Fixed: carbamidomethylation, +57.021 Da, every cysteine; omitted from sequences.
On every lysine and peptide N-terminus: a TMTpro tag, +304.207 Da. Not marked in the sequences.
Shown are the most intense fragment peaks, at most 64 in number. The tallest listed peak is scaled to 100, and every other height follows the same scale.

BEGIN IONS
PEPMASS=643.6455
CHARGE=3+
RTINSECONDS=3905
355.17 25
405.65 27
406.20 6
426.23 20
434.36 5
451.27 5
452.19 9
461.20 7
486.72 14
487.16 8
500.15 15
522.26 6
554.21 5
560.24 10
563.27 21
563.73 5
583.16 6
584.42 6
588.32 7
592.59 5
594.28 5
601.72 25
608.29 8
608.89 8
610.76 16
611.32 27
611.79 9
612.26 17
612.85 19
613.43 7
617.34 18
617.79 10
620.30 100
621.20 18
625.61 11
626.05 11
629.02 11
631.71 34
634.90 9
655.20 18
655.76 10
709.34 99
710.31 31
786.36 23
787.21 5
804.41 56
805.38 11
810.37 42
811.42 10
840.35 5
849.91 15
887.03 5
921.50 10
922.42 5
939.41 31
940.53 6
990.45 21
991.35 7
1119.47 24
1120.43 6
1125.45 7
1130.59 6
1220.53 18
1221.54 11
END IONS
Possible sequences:
1. EGEPSWETPWGHGR (prob. 0.99)
Mods: only the fixed ones | Formula: C80[13C]7H122N22[15N]2O26 | Monoisotopic mass: 1927.9138 Da | Precursor mass error: +0.5 ppm | Cleavages seen: 8 of 13 | Organism: Streptomyces formicae | Precursor neutral mass: 1927.915 Da | Order not shown by the fragments: G2-E3, P4-S5, G11-R14
Fragment assignments:
- 426.23: y4
- 612.26: y5 +W
- 709.34: y6 +P
- 355.17: y6++
- 810.37: y7 +T
- 405.65: y7++
- 939.41: y8 +E
- 1125.45: y9 +W
- 563.27: y9++
- 655.20: y11++ +PS
- 434.36: b1 +E
- 620.30: b3 +GE
- 804.41: b5 +PS
- 990.45: b6 +W
- 1119.47: b7 +E
- 560.24: b7++
- 1220.53: b8 +T
- 610.76: b8++
- 594.28: y5-H2O
- 461.20: y8-H2O++
- 554.21: y9-H2O++
- 786.36: b5-H2O
- 601.72: b8-H2O++
- 840.35: b12-H2O++
- 621.20: b3 M+1
- 710.31: y6 M+1
- 787.21: b5-H2O M+1
- 805.38: b5 M+1
- 811.42: y7 M+1
- 940.53: y8 M+1
- 991.35: b6 M+1
- 1120.43: b7 M+1
- 1221.54: b8 M+1

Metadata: The sample comes from Streptomyces formicae. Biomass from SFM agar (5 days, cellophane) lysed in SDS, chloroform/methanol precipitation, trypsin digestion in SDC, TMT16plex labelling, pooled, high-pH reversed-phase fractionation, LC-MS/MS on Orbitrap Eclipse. Sample details: material: whole-cell biomass; medium: SFM agar; time: 5 days growth. The digest was prepared with trypsin. How were the spectra acquired? On Orbitrap Eclipse, using CID. Fragment m/z values are accurate only to about 0.5.